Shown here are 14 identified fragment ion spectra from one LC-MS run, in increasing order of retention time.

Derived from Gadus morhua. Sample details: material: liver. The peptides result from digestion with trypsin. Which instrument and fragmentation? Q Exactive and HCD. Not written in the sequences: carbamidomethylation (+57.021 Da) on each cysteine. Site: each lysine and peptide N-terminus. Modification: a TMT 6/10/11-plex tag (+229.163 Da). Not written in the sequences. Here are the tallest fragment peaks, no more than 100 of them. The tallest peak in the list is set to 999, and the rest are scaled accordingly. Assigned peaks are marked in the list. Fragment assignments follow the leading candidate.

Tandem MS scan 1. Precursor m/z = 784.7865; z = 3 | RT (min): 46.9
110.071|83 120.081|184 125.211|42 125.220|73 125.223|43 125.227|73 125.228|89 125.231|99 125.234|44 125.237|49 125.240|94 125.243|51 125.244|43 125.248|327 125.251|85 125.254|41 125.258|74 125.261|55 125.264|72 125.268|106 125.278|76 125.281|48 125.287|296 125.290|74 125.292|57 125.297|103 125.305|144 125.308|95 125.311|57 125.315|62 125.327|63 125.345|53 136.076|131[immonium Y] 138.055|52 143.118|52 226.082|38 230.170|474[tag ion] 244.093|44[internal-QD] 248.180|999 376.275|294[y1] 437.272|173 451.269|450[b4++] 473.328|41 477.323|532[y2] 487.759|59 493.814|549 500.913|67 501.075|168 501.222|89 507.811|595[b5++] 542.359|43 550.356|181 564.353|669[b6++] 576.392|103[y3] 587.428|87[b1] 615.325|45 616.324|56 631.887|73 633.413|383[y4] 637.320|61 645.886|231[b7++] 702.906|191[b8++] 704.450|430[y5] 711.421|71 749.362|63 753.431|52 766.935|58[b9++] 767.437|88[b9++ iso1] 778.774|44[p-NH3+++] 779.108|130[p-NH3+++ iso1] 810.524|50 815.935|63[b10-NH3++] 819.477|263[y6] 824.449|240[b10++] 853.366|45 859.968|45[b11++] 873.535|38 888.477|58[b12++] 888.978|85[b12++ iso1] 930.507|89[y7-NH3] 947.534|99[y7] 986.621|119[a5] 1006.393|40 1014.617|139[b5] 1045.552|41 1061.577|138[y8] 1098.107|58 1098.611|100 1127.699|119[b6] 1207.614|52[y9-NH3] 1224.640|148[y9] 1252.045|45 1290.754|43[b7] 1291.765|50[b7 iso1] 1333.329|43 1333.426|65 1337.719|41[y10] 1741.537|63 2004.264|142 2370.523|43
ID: KGPCIIYNQDAGVTK picked at isotope +1 - 0.99
Modifications: only the fixed ones
Explained intensity: 51%

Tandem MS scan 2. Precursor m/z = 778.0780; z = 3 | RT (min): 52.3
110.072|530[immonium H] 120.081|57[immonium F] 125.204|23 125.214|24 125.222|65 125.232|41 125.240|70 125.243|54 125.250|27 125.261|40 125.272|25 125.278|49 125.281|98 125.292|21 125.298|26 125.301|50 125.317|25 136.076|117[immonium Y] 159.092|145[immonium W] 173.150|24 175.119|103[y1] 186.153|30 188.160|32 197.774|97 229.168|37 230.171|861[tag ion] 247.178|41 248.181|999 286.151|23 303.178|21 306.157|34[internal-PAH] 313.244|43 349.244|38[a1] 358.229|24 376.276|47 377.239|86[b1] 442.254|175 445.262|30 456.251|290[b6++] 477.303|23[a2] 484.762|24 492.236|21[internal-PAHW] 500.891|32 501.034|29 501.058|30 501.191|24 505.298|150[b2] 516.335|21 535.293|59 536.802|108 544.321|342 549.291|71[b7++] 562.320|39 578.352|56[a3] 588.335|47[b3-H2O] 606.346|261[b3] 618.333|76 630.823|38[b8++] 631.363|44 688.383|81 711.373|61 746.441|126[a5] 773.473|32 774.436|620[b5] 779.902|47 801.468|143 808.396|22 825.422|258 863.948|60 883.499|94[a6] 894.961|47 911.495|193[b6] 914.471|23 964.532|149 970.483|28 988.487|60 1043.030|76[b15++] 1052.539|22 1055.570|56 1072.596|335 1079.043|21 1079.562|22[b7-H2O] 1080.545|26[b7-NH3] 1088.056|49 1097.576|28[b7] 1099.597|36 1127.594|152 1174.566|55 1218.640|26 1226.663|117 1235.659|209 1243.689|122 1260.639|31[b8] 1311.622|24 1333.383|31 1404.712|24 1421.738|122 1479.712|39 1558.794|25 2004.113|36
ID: FQTPAHWYPSDLQQRAR picked at isotope +2 - 0.90
Modifications: only the fixed ones
Explained intensity: 43%

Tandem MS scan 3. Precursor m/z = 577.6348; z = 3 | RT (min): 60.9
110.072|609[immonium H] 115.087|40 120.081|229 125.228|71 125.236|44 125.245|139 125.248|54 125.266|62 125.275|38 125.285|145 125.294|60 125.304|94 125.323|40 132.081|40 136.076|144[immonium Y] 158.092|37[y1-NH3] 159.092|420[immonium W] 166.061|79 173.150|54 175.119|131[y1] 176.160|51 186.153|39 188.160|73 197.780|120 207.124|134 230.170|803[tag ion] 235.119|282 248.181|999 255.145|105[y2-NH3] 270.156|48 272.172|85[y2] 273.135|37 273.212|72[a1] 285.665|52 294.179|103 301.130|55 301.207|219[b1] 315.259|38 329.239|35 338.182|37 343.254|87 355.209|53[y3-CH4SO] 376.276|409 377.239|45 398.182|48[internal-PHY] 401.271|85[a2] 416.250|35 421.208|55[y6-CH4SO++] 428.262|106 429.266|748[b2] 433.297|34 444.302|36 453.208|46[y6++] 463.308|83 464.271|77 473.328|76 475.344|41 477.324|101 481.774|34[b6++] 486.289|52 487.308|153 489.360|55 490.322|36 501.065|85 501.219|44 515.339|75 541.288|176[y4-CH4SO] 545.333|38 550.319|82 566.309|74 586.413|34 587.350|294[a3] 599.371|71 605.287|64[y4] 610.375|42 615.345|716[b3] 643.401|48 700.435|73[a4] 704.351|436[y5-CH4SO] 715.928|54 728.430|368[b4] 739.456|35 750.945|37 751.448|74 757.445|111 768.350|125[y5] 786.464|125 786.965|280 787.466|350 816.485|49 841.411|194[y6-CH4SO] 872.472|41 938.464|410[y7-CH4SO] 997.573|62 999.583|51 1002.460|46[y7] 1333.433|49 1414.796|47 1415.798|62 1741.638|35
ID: AQWLPHYWM[+15.9949]PR picked at isotope +1 - 0.98
Modifications: oxidation on M9
Explained intensity: 49%

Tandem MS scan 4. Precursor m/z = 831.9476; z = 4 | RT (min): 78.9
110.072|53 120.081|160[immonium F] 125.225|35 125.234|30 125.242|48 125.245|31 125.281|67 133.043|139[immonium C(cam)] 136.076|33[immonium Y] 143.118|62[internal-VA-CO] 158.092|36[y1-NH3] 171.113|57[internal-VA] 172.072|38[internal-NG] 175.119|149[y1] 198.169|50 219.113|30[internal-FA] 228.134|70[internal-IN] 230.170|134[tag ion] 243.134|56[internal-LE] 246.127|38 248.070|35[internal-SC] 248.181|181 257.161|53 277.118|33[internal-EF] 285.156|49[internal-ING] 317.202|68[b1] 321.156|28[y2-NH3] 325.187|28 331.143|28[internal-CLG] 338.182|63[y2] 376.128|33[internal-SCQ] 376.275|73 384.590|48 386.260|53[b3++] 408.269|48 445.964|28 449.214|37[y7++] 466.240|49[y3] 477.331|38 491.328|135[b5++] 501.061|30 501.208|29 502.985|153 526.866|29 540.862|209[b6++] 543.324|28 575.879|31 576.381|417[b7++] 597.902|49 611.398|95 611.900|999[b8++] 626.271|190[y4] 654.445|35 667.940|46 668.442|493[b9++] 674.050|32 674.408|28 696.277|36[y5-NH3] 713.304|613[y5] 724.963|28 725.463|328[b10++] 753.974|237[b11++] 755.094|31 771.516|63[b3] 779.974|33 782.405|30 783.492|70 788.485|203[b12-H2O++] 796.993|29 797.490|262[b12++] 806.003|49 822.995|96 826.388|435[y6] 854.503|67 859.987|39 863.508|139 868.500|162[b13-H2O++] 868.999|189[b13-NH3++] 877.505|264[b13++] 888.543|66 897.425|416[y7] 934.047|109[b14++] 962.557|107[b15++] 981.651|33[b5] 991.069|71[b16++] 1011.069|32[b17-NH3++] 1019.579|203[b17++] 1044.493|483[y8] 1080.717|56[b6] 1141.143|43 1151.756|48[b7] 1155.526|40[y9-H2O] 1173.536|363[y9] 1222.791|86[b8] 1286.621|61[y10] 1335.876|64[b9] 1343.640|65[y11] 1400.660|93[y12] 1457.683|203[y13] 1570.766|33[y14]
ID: SPKPIVAAINGSCLGGGLEFAISCQYR picked at isotope +1 - 0.99
Modifications: only the fixed ones
Explained intensity: 81%

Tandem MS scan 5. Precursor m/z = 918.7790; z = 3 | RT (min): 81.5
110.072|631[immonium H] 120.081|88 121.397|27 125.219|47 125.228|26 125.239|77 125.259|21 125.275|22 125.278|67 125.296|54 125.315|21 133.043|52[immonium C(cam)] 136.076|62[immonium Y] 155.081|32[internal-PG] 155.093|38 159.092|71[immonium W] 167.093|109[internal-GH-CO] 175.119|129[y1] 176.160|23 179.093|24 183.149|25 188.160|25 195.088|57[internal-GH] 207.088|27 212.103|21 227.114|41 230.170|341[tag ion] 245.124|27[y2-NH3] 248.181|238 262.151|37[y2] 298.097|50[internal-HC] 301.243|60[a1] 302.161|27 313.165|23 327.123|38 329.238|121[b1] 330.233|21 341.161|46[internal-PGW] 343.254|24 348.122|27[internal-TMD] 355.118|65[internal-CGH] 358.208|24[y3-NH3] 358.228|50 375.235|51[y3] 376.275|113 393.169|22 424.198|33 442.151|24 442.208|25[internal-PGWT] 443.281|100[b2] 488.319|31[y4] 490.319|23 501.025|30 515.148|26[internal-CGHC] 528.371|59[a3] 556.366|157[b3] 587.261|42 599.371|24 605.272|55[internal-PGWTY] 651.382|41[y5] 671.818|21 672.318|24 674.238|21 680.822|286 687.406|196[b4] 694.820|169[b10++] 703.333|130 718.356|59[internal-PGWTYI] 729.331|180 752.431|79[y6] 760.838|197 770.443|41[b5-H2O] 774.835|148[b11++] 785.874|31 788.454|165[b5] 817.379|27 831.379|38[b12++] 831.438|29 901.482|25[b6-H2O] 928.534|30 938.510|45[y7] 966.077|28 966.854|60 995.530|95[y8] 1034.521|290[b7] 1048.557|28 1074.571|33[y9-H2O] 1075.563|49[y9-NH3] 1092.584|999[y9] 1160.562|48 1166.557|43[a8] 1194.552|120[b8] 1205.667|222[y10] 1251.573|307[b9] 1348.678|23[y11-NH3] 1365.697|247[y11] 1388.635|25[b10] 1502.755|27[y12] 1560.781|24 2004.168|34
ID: VNLMTMDCGHCLPGWTYILSR picked at isotope +1 - 0.99
Modifications: only the fixed ones
Explained intensity: 70%

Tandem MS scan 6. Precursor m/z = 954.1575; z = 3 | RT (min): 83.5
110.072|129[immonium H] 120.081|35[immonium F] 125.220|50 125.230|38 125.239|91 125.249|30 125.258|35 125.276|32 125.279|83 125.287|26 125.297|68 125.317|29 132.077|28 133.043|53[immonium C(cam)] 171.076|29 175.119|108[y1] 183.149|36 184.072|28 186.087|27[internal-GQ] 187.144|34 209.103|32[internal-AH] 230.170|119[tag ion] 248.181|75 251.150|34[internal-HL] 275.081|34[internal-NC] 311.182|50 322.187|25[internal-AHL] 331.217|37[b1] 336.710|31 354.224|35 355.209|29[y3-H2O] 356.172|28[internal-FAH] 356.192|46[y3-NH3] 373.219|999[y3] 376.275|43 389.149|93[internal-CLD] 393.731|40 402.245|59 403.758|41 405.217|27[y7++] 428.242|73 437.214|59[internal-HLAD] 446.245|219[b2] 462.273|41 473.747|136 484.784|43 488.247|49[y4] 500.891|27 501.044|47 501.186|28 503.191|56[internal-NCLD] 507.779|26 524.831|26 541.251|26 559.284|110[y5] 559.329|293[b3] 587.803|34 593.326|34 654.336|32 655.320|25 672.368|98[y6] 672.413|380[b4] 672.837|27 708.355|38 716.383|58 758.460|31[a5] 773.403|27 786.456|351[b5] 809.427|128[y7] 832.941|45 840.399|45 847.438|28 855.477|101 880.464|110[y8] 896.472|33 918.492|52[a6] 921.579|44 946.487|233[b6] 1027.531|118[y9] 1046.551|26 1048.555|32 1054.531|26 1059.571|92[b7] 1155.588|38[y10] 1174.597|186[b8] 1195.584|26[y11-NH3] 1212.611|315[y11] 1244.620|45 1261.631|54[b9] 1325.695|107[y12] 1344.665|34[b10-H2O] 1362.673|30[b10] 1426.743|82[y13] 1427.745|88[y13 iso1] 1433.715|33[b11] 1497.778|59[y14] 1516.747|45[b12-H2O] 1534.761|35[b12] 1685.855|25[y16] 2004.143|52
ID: TDILNCLDSTATLGQFAHLADPTR picked at isotope +1 - 0.99
Modifications: only the fixed ones
Explained intensity: 71%

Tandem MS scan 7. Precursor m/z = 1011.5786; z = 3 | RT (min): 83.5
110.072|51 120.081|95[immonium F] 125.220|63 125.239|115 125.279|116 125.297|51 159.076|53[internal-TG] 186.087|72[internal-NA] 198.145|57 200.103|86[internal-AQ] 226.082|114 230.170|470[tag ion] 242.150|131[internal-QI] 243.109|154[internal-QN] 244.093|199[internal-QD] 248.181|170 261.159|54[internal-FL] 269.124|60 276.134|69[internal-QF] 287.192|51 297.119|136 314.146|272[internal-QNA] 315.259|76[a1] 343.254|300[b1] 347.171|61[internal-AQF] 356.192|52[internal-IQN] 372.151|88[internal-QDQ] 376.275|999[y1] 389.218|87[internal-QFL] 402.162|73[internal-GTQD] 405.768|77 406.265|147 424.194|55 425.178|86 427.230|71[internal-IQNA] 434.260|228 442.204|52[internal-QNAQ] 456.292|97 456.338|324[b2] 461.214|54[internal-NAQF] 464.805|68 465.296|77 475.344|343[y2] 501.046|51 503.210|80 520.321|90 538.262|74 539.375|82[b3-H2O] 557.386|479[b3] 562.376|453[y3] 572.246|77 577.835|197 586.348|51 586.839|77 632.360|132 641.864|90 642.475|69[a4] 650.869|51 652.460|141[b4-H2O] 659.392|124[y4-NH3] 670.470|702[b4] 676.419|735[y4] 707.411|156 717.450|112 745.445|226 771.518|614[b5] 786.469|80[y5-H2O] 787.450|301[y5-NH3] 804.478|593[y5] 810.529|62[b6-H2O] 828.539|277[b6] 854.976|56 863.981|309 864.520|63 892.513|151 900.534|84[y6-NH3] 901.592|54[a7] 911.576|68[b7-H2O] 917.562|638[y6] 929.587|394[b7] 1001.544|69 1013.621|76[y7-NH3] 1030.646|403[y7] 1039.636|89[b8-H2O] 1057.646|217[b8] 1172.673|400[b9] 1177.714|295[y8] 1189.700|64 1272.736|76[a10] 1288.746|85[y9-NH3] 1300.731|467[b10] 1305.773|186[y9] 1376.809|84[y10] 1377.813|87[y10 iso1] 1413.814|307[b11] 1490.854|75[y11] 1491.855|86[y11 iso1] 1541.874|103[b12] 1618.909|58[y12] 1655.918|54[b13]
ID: IITITGTQDQIQNAQFLLQNSVK picked at isotope +1 - 0.99
Modifications: only the fixed ones
Explained intensity: 77%

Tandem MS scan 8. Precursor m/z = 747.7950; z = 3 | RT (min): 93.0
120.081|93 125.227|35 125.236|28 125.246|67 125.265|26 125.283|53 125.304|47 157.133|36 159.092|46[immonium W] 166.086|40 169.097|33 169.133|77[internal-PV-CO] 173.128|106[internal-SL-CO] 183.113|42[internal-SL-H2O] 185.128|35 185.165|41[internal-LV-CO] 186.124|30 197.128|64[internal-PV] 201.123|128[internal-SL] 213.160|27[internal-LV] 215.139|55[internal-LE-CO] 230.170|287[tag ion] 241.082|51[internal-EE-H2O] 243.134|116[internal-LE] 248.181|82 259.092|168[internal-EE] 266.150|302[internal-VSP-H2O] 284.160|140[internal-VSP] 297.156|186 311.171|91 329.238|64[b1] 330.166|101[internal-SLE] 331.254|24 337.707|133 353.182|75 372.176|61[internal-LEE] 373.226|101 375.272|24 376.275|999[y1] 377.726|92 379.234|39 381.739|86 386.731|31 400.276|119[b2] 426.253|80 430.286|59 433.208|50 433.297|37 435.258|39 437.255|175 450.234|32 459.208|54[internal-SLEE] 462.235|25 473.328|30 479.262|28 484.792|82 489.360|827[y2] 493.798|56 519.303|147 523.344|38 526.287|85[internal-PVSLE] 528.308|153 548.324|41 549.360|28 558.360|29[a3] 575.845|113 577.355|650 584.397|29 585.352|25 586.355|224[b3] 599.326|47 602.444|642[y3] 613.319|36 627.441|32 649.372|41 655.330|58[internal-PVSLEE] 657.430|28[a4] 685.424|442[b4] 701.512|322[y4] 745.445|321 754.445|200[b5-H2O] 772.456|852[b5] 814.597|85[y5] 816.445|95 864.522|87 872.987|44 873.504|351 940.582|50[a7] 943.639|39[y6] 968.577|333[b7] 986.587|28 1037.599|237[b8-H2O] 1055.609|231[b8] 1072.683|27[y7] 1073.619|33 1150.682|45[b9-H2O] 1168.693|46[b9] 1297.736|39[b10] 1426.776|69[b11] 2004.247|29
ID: VAWVSPVSLEELVLLK picked at isotope +1 - 0.99
Modifications: only the fixed ones
Explained intensity: 64%

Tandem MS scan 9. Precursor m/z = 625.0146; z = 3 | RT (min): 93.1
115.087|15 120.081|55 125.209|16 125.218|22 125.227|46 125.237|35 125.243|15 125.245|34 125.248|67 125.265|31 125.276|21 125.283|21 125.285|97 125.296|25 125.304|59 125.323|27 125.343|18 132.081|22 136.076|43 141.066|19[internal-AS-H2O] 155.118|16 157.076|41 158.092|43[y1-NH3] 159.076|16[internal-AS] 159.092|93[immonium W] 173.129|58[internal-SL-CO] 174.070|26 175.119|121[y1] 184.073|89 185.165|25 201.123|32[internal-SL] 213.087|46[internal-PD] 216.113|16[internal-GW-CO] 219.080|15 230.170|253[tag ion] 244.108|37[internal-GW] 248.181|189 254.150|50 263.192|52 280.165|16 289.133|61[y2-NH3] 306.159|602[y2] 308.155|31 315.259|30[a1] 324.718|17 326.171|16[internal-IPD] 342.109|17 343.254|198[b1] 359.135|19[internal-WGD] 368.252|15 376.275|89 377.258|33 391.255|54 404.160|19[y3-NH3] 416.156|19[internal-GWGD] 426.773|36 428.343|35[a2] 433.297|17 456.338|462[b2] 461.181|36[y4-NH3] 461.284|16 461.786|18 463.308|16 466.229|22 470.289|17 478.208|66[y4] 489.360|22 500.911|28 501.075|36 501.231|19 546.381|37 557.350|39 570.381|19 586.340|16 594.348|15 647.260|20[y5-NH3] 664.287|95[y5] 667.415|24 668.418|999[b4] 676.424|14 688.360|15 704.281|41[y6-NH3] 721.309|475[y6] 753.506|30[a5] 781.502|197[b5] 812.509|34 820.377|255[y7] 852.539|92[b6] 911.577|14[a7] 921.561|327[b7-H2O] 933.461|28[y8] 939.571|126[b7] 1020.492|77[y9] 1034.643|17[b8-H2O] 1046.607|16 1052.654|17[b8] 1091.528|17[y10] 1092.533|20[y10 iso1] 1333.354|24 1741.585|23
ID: LIPDIASLVGWGDMR picked at isotope +1 - 0.99
Modifications: only the fixed ones
Explained intensity: 72%

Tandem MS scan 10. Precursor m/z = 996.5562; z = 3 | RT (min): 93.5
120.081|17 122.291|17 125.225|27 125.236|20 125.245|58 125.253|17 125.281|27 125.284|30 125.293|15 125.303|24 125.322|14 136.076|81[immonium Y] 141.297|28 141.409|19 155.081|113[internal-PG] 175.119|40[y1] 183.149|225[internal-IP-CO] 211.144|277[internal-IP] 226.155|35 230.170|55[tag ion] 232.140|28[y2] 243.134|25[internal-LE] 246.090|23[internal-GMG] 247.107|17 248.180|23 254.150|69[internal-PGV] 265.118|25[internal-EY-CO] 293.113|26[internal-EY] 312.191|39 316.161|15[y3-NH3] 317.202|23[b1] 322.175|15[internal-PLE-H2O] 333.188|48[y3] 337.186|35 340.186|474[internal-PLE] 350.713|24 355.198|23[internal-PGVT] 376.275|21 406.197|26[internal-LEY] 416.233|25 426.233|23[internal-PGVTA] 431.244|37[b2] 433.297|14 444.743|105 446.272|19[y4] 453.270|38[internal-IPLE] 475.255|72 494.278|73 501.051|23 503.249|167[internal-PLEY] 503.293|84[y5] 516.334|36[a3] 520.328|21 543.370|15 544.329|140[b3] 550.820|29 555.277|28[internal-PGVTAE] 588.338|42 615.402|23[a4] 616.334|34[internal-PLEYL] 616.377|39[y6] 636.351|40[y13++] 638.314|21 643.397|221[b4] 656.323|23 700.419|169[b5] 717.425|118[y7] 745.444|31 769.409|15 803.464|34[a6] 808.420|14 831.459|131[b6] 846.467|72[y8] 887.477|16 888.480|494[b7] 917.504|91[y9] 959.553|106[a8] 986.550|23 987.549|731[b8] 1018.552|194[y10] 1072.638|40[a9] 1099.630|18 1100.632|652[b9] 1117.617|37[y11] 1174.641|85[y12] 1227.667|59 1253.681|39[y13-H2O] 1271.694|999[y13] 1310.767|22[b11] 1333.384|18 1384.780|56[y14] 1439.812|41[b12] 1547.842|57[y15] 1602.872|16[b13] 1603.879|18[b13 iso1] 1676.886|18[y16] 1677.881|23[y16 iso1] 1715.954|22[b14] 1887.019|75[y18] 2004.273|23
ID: SNLVGMGVIPLEYLPGVTAETLGLTGR picked at isotope +1 - 0.99
Modifications: only the fixed ones
Explained intensity: 85%

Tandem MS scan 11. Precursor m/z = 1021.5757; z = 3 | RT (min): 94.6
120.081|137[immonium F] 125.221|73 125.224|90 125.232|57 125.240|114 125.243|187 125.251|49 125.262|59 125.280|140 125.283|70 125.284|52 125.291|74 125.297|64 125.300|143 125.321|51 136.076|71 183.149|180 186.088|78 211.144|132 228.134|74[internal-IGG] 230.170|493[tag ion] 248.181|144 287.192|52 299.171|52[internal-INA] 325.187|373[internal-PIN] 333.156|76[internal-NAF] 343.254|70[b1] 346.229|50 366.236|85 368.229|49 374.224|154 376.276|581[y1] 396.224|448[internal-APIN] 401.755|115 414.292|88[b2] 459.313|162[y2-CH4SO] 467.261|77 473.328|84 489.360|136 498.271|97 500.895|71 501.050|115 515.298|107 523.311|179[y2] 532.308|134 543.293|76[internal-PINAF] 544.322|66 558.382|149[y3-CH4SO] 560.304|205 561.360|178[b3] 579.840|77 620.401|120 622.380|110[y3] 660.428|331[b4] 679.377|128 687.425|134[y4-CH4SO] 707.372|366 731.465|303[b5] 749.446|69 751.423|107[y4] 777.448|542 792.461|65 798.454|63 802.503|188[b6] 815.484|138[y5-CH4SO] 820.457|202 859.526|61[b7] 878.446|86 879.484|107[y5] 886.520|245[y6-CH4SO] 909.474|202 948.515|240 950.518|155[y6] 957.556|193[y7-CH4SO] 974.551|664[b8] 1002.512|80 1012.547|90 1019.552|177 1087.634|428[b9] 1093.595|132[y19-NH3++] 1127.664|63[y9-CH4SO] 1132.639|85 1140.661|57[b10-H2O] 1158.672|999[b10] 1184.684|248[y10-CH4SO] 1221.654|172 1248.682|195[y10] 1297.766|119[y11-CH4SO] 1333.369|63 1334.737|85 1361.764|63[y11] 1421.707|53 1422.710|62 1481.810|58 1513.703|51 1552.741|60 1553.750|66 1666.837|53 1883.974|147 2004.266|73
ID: LAFVAAGDLAPINAFIGGLAAQEVM[+15.9949]K picked at isotope +1 - 0.98
Modifications: oxidation on M25
Explained intensity: 54%

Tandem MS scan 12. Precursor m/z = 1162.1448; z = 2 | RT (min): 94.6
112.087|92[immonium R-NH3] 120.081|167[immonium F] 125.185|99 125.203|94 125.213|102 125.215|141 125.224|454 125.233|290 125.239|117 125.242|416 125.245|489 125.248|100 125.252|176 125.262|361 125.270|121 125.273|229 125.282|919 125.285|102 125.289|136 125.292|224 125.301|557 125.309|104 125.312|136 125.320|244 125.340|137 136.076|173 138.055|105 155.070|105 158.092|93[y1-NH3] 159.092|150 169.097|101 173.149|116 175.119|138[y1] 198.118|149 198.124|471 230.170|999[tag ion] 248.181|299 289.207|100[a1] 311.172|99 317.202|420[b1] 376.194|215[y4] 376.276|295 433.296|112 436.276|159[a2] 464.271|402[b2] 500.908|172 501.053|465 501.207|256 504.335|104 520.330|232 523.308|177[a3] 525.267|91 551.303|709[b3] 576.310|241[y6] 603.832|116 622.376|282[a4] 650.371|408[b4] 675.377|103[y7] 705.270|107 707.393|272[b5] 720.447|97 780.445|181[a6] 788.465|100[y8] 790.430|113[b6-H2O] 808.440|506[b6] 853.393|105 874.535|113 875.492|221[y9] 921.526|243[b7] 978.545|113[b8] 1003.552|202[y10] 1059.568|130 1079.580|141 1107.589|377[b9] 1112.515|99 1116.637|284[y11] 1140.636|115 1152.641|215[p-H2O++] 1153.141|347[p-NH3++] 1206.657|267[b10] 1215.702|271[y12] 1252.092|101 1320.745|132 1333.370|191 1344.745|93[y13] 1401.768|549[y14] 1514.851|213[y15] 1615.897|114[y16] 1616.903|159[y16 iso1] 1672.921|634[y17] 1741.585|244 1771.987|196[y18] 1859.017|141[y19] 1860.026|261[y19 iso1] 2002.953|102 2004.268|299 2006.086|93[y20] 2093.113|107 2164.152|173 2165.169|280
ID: SFSVGTLGEVLQSLVTVSGGR picked at isotope +1 - 0.99
Modifications: only the fixed ones
Explained intensity: 48%

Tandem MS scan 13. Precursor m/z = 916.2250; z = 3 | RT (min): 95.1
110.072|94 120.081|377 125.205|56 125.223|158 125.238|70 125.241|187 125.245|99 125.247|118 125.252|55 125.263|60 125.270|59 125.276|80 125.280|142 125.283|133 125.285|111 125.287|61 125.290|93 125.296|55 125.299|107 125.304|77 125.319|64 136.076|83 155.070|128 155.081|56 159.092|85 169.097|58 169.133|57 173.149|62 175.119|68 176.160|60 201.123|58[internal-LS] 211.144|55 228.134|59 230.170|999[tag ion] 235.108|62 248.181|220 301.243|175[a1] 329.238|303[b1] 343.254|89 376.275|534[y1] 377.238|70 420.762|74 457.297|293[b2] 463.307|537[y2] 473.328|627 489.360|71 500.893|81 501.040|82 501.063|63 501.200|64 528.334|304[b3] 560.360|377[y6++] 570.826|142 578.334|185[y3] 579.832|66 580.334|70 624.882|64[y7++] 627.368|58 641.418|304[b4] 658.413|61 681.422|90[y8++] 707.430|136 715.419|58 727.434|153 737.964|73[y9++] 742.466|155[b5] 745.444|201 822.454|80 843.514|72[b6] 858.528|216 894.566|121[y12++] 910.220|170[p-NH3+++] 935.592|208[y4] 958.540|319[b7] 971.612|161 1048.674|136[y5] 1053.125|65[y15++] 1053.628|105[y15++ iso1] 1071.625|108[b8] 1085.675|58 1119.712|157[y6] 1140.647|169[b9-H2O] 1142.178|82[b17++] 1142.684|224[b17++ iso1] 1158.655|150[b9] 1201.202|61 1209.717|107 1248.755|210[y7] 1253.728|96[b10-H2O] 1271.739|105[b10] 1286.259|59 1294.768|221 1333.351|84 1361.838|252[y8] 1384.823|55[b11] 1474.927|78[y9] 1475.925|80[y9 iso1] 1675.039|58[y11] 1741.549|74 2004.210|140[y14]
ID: VQALTTDLSLILEALKDSK picked at isotope +1 - 0.99
Modifications: only the fixed ones
Explained intensity: 54%

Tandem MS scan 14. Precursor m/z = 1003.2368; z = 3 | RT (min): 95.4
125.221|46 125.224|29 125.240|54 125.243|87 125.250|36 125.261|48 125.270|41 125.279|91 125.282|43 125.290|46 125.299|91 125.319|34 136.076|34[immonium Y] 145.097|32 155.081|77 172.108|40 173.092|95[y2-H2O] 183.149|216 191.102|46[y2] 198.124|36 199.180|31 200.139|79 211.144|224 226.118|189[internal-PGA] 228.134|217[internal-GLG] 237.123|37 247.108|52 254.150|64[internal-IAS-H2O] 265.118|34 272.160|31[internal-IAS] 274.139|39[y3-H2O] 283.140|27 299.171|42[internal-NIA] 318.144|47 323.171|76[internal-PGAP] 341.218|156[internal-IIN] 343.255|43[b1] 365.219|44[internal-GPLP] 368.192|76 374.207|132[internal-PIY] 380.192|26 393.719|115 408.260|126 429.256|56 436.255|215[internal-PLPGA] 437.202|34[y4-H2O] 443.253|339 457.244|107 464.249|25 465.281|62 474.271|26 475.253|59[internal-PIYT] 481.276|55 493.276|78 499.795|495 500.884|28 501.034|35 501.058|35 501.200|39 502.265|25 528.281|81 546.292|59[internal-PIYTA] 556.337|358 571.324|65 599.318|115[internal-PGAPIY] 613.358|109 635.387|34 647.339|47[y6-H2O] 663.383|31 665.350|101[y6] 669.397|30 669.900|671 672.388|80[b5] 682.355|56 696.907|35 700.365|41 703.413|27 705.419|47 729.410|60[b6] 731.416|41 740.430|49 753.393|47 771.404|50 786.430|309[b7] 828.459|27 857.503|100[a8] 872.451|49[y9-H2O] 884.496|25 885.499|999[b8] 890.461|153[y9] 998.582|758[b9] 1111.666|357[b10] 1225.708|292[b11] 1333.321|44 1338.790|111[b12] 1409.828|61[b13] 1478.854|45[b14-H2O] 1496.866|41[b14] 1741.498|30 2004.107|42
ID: LSGGQGGVIINIASLAGLGPLPGAPIYTAT - 0.90
Modifications: only the fixed ones
Precursor mass error: -2.4 ppm
Explained intensity: 50%
Peptide ends: one end was not made by the enzyme